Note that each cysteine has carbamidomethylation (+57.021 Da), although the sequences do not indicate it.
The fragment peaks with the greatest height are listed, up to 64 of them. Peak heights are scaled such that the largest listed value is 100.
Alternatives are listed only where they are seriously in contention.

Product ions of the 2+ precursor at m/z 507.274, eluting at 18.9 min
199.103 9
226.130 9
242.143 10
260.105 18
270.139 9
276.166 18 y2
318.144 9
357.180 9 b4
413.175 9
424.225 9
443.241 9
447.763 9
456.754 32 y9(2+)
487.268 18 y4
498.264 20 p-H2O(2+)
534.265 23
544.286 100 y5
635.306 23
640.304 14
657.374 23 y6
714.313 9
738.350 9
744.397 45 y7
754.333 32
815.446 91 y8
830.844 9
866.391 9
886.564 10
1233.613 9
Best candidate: TPASLGPNTR
How sure: confident
Modified residues: none
Theoretical neutral mass: 1012.5302 Da
Matched intensity: 59%
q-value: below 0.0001
Protein match: UDP-glucuronosyltransferase (Ugt2b35, Q8BJL9)
Location: 343-352
Species: Mus musculus
Residues whose order the peaks leave open: P7-N8, T9-R10

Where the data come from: Biological source: Mus musculus. The digestion used trypsin. Run on TripleTOF 5600.